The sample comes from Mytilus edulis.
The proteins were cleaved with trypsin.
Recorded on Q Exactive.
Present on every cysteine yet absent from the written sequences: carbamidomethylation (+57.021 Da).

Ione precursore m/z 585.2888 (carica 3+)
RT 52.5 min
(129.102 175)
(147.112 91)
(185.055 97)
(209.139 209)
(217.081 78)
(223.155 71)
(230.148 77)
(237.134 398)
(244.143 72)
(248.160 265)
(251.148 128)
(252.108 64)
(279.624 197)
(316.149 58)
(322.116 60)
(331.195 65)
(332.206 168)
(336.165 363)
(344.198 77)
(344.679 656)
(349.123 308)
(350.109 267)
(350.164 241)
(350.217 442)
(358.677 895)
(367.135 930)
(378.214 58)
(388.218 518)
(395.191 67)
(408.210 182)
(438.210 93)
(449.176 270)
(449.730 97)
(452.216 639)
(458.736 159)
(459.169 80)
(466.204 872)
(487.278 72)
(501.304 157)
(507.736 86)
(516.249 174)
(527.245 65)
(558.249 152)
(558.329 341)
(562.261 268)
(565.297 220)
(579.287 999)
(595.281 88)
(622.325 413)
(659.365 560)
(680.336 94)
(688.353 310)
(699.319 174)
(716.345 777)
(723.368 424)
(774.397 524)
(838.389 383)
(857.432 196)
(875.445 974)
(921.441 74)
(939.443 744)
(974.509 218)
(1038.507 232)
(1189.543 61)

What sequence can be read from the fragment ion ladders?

The precursor has m/z 585.2888 and charge 3+, which gives a neutral mass of 1752.845 Da.

The y-ion series, read from the C-terminus, with a start of 19.018 (water plus a proton):
y1 147.112: +128.094 = K
y2 248.160: +101.048 = T
y3 395.191: +147.031 = M(+15.99)
y4 452.216: +57.025 = G
y5 565.297: +113.081 = L/I
y6 622.325: +57.028 = G
y7 723.368: +101.043 = T
y8 838.389: +115.021 = D
y9 939.443: +101.054 = T
y10 1038.507: +99.064 = V
MH+ - last y ion: 715.34 = residues not identified by this step

Series: b; read from: N-terminus; start: a proton (1.007):
b? 367.135: +366.128 = residues not identified by this step
b? 466.204: +99.069 = V
b? 579.287: +113.083 = L/I
b? 716.345: +137.058 = H

Sequence with mass gaps: [366.128]VLHVTDTGLGM[Oxidation]TK. Read L as L or I.

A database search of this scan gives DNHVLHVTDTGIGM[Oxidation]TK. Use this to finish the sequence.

The gap of 366.128 is DNH, calculated 366.129.
Whole peptide: calculated 1752.846 Da, measured 1752.845.

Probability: 99%
Peak assignments:
y1	147.112
y2	248.160
y3	395.191
y4	452.216
y5	565.297
y6	622.325
y7	723.368
y8	838.389
y9	939.443
y10	1038.507
b3	367.135
b4	466.204
b5	579.287
b6	716.345
b6++	358.677
b7++	408.210
b8++	458.736
b9++	516.249
b11++	595.281
b13++	680.336
y1-H2O	129.102
y2-H2O	230.148
y3-CH4SO	331.195
y4-CH4SO	388.218
y5-CH4SO	501.304
y7-CH4SO	659.365
y8-CH4SO	774.397
y9-CH4SO	875.445
y9-H2O	921.441
y10-CH4SO	974.509
b3-H2O	349.123
b3-NH3	350.109
b4-NH3	449.176
b5-NH3	562.261
b6-NH3	699.319
b6-NH3++	350.164
b8-H2O++	449.730
b9-NH3++	507.736
a4	438.210
a6	688.353
int(HV-CO)	209.139
int(TD)	217.081
int(LH-CO)	223.155
int(HV)	237.134
int(LH)	251.148
int(NH)	252.108
int(VTD)	316.149
int(HVL)	350.217
int(HVLH)	487.278